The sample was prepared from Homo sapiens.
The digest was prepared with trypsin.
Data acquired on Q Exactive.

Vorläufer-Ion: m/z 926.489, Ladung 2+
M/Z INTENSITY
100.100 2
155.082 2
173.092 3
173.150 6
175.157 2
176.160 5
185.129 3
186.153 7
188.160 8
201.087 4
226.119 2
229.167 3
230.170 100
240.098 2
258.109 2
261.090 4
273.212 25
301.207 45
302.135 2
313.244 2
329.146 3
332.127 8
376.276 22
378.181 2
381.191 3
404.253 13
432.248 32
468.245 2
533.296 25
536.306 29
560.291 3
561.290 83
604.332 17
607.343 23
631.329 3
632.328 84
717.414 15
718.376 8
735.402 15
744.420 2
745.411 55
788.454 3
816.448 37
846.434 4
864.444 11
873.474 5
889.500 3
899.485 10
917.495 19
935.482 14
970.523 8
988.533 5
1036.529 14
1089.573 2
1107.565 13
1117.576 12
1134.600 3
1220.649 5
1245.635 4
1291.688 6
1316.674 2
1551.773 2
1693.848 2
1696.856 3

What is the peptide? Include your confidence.
(+229.16)-AMEALATAEQAC(+57.02)K(+229.16)
Reliability: high, 99%
Not ruled out: none in contention

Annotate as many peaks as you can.
y1 (376.276) | y2 (536.306) | y3 (607.343) | y4 (735.402) | y5 (864.444) | y6 (935.482) | y6^2 (468.245) | y7 (1036.529) | y8 (1107.565) | y9 (1220.649) | y10 (1291.688) | y12 (1551.773) | b1 (301.207) | b2 (432.248) | b3 (561.290) | b4 (632.328) | b5 (745.411) | b6 (816.448) | b7 (917.495) | b8 (988.533) | b9 (1117.576) | b10 (1245.635) | b11 (1316.674) | y4-NH3 (718.376) | y5-H2O (846.434) | b7-H2O (899.485) | b8-H2O (970.523) | a1 (273.212) | a2 (404.253) | a3 (533.296) | a4 (604.332) | a5 (717.414) | a6 (788.454) | a7 (889.500) | int. AT-H2O (155.082) | int. AT (173.092) | int. AL (185.129) | int. EA (201.087) | int. EQ-H2O (240.098) | int. EQ (258.109) | int. ME (261.090) | int. TAE (302.135) | int. AEQ (329.146) | int. MEA (332.127) | tag ion (230.170)

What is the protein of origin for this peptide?
Ribosome-binding protein 1 (RRBP1, Q9P2E9), residues 1027 to 1039.

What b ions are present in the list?
b1, b2, b3, b4, b5, b6, b7, b8, b9, b10 and b11.

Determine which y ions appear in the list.
y1, y2, y3, y4, y5, y6, y7, y8, y9, y10 and y12.